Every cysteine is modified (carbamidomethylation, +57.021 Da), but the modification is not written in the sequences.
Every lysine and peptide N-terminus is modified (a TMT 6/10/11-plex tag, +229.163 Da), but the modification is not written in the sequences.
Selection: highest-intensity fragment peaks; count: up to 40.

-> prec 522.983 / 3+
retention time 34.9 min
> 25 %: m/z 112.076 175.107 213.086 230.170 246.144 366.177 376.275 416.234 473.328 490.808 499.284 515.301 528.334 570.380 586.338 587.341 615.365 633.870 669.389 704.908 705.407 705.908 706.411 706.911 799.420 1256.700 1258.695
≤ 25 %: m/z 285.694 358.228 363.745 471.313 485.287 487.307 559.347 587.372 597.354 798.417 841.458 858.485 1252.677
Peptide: AGLGSPERPPK, probability 99%
Mods: only the fixed ones
Chemical formula: C64[13C]8H121N17[15N]2O19
Theoretical neutral mass: 1565.9295 Da
Cleavages seen: 9 of 10
Protein: Coiled-coil domain-containing protein 86 (CCDC86, Q9H6F5)
Location: 54-64
Neutral mass: 1565.927 Da
Residues whose order the peaks leave open: P6-E7
Peak annotations: 230.170: tag ion; 285.694: y3^2; 358.228: b2; 363.745: y4^2; 376.275: y1; 471.313: b3; 473.328: y2; 499.284: b8^2; 528.334: b4; 570.380: y3; 587.372: a5; 597.354: b5-18; 615.365: b5; 633.870: y10^2; 841.458: b7

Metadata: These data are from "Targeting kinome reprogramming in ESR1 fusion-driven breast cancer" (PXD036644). The study covers Homo sapiens and Mus musculus. Digestion was done with trypsin. Spectra were recorded on LTQ Orbitrap using HCD fragmentation.